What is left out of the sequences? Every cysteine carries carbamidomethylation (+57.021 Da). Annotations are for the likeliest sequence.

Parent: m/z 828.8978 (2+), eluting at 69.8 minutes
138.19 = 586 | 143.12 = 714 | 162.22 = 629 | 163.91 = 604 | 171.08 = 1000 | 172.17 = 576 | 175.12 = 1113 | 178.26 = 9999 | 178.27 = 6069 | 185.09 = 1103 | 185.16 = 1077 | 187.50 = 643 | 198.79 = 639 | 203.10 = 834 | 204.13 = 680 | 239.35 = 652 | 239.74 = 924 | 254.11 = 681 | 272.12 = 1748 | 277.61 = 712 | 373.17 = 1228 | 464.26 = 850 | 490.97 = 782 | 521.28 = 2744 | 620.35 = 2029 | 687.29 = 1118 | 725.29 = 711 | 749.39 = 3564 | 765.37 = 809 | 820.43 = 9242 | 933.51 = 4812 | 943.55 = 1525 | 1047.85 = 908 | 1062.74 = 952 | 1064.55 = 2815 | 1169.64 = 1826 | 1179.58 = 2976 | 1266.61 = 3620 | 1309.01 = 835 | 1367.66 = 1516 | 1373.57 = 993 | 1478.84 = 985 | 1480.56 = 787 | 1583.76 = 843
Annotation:
mz,ion
171.08,b2-H2O
175.12,y1
185.09,internal-TT-H2O
203.10,internal-TT
272.12,b3-H2O
373.17,b4-H2O
464.26,y4
521.28,y5
620.35,y6
749.39,y7
820.43,y8
933.51,y9
1064.55,y10
1179.58,y11
1266.61,y12
1367.66,y13
Proposed peptide: STTTSDMIAEVGAAFR - confident, 99%
Molecular formula: C69H113N19O26S
Error: -0.9 ppm
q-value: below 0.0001
Neutral mass: 1655.781 Da
Order not shown by the fragments: S1-T3, A13-F15

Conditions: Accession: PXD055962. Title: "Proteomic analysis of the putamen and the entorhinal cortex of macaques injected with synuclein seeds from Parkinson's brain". Experimental condition: organism: Papio (baboon). Enzymatic digestion was performed using trypsin. The peptide ions were fragmented by HCD; the mass spectrometer was Orbitrap Fusion Lumos.